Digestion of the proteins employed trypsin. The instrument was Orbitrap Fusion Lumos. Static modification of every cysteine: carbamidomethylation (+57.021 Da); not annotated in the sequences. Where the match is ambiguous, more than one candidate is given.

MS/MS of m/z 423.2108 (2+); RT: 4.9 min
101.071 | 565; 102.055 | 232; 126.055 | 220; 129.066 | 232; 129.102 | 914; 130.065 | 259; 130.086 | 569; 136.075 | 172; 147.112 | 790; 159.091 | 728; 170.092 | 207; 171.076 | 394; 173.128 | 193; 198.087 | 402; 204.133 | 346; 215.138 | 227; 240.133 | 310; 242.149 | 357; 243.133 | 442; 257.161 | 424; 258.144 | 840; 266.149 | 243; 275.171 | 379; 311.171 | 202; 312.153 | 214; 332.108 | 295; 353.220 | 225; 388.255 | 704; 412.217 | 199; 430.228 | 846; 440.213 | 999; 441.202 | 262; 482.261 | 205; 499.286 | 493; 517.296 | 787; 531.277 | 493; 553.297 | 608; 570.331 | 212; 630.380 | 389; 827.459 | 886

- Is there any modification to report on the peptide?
  None.

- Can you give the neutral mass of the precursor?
  First m/z − 1.00728, then × 2: 844.407 Da.

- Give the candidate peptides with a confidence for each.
  1. AGWTPEGK | almost certain

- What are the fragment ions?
  101.071 → a2
102.055 → imm(E)
129.066 → b2
129.102 → y1-H2O
130.086 → y1-NH3
147.112 → y1
159.091 → imm(W)
204.133 → y2
412.217 → y4-H2O
430.228 → y4
531.277 → y5